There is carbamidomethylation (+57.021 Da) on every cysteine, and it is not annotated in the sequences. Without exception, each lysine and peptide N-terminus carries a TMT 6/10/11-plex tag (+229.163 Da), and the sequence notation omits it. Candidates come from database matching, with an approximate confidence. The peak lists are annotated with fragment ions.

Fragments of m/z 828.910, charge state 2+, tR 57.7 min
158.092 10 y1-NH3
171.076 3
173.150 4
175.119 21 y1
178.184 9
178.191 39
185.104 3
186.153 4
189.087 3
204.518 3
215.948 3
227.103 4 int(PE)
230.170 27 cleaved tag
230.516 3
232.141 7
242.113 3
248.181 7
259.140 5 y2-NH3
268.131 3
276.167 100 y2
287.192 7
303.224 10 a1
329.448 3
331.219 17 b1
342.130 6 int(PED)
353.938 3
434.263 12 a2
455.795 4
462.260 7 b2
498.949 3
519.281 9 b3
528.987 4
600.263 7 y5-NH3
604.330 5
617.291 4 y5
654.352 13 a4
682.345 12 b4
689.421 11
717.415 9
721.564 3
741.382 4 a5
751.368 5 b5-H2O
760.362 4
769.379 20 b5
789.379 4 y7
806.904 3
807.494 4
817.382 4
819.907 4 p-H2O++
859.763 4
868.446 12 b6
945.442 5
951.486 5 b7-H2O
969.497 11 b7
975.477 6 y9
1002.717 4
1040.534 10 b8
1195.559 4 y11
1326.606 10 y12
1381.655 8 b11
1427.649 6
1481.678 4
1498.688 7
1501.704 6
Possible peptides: {"TMGYSVTAPEDTR": 0.99}
PTMs: only the fixed ones
Elemental formula: C67[13C]4H114N17[15N]O25S
Share of listed intensity explained: 65%
Cleavages seen: 10 of 12
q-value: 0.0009
Protein match: Phosphomannomutase 2 (PMM2, O15305)
Taxon: Homo sapiens
Observed mass: 1655.805 Da
Stretches of unproven order: P9-D11

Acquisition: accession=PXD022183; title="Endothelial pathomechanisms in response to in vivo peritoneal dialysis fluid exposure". The sample was taken from Homo sapiens. Proteins were subjected to digestion with trypsin. Acquisition: HCD on Q Exactive.